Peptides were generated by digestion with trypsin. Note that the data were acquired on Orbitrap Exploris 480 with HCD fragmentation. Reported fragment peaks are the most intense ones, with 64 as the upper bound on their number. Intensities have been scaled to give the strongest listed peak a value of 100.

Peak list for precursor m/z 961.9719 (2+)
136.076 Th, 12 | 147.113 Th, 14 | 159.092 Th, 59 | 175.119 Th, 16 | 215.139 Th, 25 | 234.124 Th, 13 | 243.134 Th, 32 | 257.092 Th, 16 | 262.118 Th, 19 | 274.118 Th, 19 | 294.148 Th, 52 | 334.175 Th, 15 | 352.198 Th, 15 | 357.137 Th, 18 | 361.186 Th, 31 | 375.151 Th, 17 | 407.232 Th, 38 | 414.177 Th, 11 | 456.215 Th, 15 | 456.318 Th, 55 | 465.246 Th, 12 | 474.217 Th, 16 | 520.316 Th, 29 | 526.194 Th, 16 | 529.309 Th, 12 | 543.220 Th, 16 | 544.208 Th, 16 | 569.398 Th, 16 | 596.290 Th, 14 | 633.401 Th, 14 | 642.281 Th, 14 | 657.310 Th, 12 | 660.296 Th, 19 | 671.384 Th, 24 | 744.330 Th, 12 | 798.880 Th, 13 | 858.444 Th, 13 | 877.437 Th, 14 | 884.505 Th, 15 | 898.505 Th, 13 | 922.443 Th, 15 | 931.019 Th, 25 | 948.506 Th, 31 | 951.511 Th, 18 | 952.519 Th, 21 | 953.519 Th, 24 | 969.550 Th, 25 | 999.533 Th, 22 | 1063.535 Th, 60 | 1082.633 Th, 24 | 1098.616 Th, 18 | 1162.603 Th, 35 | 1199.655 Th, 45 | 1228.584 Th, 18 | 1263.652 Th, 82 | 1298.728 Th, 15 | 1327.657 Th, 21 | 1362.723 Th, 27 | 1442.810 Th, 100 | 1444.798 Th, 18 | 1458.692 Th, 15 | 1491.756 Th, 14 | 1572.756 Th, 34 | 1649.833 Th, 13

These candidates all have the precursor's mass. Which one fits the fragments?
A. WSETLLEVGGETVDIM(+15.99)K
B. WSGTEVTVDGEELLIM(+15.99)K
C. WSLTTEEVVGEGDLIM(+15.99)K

WSGTEVTVDGEELLIM(+15.99)K, listed as B. The b and y ions that match come to 5 for A, 14 for B and 6 for C.

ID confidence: high, 99%
Interpreted peaks: 147.113: y1, 294.148: y2, 407.232: y3, 520.316: y4, 633.401: y5, 948.506: y8, 1063.535: y9, 1162.603: y10, 1263.652: y11, 1362.723: y12, 1491.756: y13, 1649.833: y15, 274.118: b2, 660.296: b6, 456.318: y4-64, 569.398: y5-64, 884.505: y8-64, 999.533: y9-64, 1199.655: y11-64, 1298.728: y12-64, 414.177: b4-18, 543.220: b5-18, 375.151: internal-SGTE, 159.092: imm(W)